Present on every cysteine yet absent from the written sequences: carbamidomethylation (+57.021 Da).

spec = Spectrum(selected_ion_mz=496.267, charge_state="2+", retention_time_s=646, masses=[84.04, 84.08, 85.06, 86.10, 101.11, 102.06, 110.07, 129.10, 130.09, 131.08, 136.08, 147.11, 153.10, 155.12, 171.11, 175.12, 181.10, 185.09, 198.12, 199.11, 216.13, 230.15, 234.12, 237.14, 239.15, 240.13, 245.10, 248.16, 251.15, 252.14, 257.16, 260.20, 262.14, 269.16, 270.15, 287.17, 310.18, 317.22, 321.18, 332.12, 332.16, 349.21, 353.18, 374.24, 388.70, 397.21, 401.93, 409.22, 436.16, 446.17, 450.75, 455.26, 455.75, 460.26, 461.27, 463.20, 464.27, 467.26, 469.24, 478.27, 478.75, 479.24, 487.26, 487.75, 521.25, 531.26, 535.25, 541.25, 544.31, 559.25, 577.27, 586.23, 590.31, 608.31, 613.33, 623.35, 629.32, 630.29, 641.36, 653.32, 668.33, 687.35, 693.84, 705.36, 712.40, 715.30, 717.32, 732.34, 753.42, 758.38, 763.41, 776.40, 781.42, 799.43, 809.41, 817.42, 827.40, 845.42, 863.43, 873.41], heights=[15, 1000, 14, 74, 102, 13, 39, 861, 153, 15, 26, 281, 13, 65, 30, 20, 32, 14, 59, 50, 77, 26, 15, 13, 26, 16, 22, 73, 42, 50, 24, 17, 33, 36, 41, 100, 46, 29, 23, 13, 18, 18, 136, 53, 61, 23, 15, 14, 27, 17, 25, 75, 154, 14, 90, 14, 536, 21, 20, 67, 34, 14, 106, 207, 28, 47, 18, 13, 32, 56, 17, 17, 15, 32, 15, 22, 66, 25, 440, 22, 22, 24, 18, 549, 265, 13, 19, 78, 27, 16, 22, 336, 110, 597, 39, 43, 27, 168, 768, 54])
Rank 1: KSAPM[Oxidation]SGGIK
Certainty: 0.99
Molecular formula: C41H74N12O14S
Calculated monoisotopic mass: 990.5168 Da
Share of listed intensity explained: 82%
Measured neutral mass: 990.519 Da
Stretches of unproven order: none
Ion assignments: 147.11 [y1] | 260.20 [y2] | 317.22 [y3] | 374.24 [y4] | 461.27 [y5] | 608.31 [y6] | 705.36 [y7] | 353.18 [y7++] | 776.40 [y8] | 388.70 [y8++] | 863.43 [y9] | 216.13 [b2] | 287.17 [b3] | 531.26 [b5] | 732.34 [b8] | 845.42 [b9] | 129.10 [y1-H2O] | 130.09 [y1-NH3] | 641.36 [y7-CH4SO] | 687.35 [y7-H2O] | 321.18 [y7-CH4SO++] | 712.40 [y8-CH4SO] | 758.38 [y8-H2O] | 799.43 [y9-CH4SO] | 198.12 [b2-H2O] | 199.11 [b2-NH3] | 269.16 [b3-H2O] | 270.15 [b3-NH3] | 467.26 [b5-CH4SO] | 715.30 [b8-NH3] | 781.42 [b9-CH4SO] | 827.40 [b9-H2O] | 101.11 [a1] | 817.42 [a9] | 464.27 [p-CH4SO++] | 487.26 [p-H2O++] | 487.75 [p-NH3++] | 446.17 [PM[Oxidation]SGG internal] | 559.25 [PM[Oxidation]SGGI internal] | 84.08 [imm(K-NH3)] | 86.10 [imm(L/I)]

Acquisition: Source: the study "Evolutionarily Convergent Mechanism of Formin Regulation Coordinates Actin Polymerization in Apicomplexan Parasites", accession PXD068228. The analysed material came from Toxoplasma gondii ME49. Sample conditions: strain: ME49; extract: in-gel tryptic digest. The digesting enzyme was trypsin. Acquisition was done on Orbitrap Eclipse.